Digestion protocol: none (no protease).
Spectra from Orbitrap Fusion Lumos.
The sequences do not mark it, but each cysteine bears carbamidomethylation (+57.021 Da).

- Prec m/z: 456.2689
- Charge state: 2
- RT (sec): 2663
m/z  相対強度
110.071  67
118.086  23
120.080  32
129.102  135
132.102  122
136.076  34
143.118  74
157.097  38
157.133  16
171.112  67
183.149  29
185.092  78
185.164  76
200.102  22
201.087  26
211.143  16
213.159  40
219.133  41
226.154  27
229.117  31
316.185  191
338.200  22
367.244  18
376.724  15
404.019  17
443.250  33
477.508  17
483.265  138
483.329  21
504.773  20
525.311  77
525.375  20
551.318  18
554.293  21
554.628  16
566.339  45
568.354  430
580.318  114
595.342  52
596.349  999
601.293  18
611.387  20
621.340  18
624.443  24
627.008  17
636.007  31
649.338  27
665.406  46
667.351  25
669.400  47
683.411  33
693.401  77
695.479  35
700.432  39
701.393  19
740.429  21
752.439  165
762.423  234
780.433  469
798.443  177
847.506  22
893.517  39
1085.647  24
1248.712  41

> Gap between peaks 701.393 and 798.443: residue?
Delta = 97.050; match: proline (P) (residue mass 97.053).

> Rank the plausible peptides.
LPRASAPSL
ID confidence: 99%

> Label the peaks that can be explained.
132.102 y1; 157.097 PS-CO internal; 183.149 a2; 185.092 PS internal; 211.143 b2; 219.133 y2; 316.185 y3; 338.200 b7-H2O(2+); 367.244 b3; 483.265 PRASA internal; 525.311 b5; 568.354 a6; 580.318 PRASAP internal; 596.349 b6; 665.406 a7; 693.401 b7; 701.393 y7; 752.439 a8; 762.423 b8-H2O; 780.433 b8; 798.443 y8

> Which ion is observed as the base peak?
The signal at m/z 596.349 is annotated b6: the first 6 residues (LPRASA), charge 1+.

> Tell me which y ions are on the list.
y1, y2, y3, y7 and y8.